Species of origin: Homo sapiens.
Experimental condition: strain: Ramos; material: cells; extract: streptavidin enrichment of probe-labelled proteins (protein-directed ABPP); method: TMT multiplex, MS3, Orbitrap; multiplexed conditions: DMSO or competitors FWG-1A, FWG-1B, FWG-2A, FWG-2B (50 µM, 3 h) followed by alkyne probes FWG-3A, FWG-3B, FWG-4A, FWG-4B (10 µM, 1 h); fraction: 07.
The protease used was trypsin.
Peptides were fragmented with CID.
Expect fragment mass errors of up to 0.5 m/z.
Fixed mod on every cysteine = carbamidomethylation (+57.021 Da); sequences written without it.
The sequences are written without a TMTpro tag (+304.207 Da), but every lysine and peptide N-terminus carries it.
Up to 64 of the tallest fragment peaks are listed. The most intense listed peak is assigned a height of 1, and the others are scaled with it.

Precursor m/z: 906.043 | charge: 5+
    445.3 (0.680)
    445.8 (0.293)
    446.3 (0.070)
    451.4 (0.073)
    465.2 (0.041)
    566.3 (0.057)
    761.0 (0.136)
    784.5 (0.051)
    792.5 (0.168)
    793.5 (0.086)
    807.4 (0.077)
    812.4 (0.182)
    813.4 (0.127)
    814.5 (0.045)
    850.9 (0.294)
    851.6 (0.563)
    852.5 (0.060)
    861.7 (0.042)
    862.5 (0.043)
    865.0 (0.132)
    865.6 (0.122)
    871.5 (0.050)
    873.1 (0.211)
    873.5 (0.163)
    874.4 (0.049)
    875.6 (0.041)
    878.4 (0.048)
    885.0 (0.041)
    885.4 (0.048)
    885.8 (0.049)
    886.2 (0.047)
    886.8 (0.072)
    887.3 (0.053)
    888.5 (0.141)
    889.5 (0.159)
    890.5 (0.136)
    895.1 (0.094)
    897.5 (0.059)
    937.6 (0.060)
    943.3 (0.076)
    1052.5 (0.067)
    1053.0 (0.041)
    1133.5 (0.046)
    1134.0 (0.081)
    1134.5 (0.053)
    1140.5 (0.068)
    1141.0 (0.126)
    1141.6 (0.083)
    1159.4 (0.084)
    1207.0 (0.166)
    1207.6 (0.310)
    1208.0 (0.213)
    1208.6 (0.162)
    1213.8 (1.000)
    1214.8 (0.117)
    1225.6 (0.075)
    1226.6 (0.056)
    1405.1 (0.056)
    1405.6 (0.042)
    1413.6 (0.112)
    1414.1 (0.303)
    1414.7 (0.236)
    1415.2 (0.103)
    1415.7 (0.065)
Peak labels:
y5^2 445.3
b20^2 1207.6
b24^2 1414.1
y12^2 850.9
y4 792.5
y5 889.5
y4 iso1 793.5
y1 451.4
y6 1052.5
y2 566.3
y5-H2O 871.5
b19^2 1133.5
Call: AAEAAASAYYNPGNPHNVYM(ox)PTSQPPPPPYYPPEDK (confidence 60%)